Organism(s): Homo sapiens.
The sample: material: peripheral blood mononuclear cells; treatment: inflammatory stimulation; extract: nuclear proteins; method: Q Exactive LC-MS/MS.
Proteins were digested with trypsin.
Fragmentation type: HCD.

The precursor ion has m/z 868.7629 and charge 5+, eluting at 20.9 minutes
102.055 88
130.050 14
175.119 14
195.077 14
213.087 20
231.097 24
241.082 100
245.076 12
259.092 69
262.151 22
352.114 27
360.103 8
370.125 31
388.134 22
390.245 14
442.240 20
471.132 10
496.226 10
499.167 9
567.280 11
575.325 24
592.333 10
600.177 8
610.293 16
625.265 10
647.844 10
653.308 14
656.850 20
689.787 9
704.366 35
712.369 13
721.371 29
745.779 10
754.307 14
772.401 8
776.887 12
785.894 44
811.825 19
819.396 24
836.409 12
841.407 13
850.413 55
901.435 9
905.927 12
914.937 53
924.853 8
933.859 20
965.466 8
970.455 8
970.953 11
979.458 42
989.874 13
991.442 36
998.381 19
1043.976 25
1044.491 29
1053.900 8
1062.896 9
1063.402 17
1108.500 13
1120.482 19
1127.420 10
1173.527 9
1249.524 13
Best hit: VRADRNLKTEEEEEEEEEEEEDDEEEEGDDEGQKSR
Confidence: 99%
Other possibilities: none
Chemical formula: C169H263N49O85 | Theoretical neutral mass: 4338.7764 Da | Error: +0.4 ppm | Matched intensity: 88% | Bonds covered: 24 of 35 | Protein's organism: Homo sapiens | Residues whose order the peaks leave open: V1-D4, R5-E10, E21-D22, G28-D29, G32-Q33
What each peak is: {"175.119": "y1", "262.151": "y2", "390.245": "y3", "575.325": "y5", "704.366": "y6", "819.396": "y7", "991.442": "y9", "496.226": "y9^2", "1120.482": "y10", "1249.524": "y11", "625.265": "y11^2", "689.787": "y12^2", "754.307": "y13^2", "811.825": "y14^2", "933.859": "y16^2", "998.381": "y17^2", "1062.896": "y18^2", "1127.420": "y19^2", "442.240": "b4", "592.333": "b10^2", "656.850": "b11^2", "721.371": "b12^2", "785.894": "b13^2", "850.413": "b14^2", "567.280": "b14^3", "914.937": "b15^2", "610.293": "b15^3", "979.458": "b16^2", "653.308": "b16^3", "1043.976": "b17^2", "1108.500": "b18^2", "924.853": "y16-H2O^2", "989.874": "y17-NH3^2", "1053.900": "y18-H2O^2", "647.844": "b11-H2O^2", "712.369": "b12-H2O^2", "776.887": "b13-H2O^2", "841.407": "b14-H2O^2", "905.927": "b15-H2O^2", "970.455": "b16-H2O^2", "970.953": "b16-NH3^2", "213.087": "int(TE-H2O)", "231.097": "int(TE)", "241.082": "int(EE-H2O)", "245.076": "int(ED)", "259.092": "int(EE)", "360.103": "int(EDD)", "370.125": "int(EEE-H2O)", "388.134": "int(EEE)", "102.055": "imm E", "1063.402": "y18^2 isotope"}